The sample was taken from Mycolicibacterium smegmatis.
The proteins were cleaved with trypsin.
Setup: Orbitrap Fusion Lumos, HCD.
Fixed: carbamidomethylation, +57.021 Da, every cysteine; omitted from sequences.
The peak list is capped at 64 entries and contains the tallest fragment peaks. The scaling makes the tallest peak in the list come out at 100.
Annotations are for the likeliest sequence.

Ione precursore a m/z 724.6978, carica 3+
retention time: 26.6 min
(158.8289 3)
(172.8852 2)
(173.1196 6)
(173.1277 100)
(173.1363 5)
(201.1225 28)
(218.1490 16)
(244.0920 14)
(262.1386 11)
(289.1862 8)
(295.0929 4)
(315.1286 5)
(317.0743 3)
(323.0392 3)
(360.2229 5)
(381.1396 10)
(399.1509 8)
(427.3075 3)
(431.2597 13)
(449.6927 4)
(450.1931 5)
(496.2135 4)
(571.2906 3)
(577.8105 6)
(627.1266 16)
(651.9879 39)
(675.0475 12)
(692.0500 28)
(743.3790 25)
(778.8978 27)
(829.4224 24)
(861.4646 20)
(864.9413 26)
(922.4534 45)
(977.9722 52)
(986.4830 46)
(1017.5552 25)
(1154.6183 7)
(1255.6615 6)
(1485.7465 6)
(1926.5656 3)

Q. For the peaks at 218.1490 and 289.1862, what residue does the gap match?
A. The gap is 71.0372, which matches alanine (A), residue mass 71.0371.

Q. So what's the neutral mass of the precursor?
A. A neutral mass of 2171.072 Da follows from (m/z − 1.00728) × 3.

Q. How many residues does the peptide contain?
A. The peptide is 22 residues long.

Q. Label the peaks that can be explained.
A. 173.1277 a2 | 201.1225 b2 | 218.1490 y2 | 244.0920 int QD | 289.1862 y3 | 315.1286 int QDA | 360.2229 y4 | 431.2597 y5 | 577.8105 y12(2+) | 743.3790 y15(2+) | 778.8978 y16(2+) | 829.4224 y17(2+) | 861.4646 y9 | 864.9413 y18(2+) | 922.4534 y19(2+) | 977.9722 b20(2+) | 986.4830 y20(2+) | 1017.5552 y11 | 1154.6183 y12 | 1255.6615 y13 | 1485.7465 y15

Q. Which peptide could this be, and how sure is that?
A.
1. TVQDATATETHGVTLTDAAAAK - confident, 99%